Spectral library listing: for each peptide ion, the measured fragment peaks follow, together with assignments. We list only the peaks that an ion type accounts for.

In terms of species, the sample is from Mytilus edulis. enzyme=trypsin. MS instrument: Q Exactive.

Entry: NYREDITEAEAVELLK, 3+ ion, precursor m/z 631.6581
(143.118,109) internal AV-CO
(147.113,110) y1
(171.113,99) internal AV
(201.087,162) internal EA
(229.116,108) internal DI
(260.197,124) y2
(300.155,146) internal EAV
(373.279,150) y3
(502.322,216) y4
(601.391,221) y5
(672.429,343) y6
(678.282,999) b5
(791.367,401) b6
(801.471,296) y7
(872.510,289) y8
(874.402,321) b7-H2O
(892.415,203) b7
(1001.557,110) y9
(1021.456,329) b8
How sure: high

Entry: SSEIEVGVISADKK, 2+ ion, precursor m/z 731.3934
(102.055,310) immonium E
(129.102,376) y1-H2O
(130.086,85) y1-NH3
(147.076,105) a2
(147.113,127) y1
(157.060,241) b2-H2O
(175.071,181) b2
(199.071,105) internal SE-H2O
(201.123,83) internal IS
(215.138,137) internal EI-CO
(217.081,106) internal SE
(243.133,230) internal EI
(244.128,132) internal DK
(275.206,293) y2
(286.103,759) b3-H2O
(304.113,565) b3
(357.210,77) internal GVIS
(372.176,72) internal EIE
(387.185,85) internal ISAD
(389.203,120) a4
(390.235,102) y3
(417.196,181) b4
(461.271,120) y4
(528.227,100) b5-H2O
(546.240,164) b5
(548.303,333) y5
(645.305,93) b6
(661.386,321) y6
(760.452,129) y7
(817.475,999) y8
(916.545,599) y9
(1027.573,145) y10-H2O
(1045.585,716) y10
(1158.667,241) y11
How sure: high

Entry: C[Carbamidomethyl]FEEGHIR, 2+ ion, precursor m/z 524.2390
(84.045,54) immonium E-H2O
(86.097,164) immonium L/I
(102.055,136) immonium E
(110.072,241) immonium H
(120.081,999) immonium F
(133.043,452) a1
(175.119,317) y1
(280.111,981) a2
(288.203,122) y2
(308.106,163) b2
(437.148,104) b3
(482.282,428) y4
(515.233,89) parent-H2O^2
(593.313,105) y5-H2O
(611.325,442) y5
(722.353,121) y6-H2O
(740.366,875) y6
(887.435,226) y7
How sure: high

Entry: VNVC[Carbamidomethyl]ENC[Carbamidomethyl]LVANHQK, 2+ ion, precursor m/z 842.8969
(129.102,203) y1-H2O
(147.113,109) y1
(197.091,114) b2-NH3
(214.118,999) b2
(257.159,129) y2-H2O
(258.145,85) y2-NH3
(313.183,98) b3
(412.234,104) y3
(597.309,442) y5
(696.373,180) y6
(1083.523,153) y9
(1212.563,200) y10
(1372.583,203) y11
How sure: high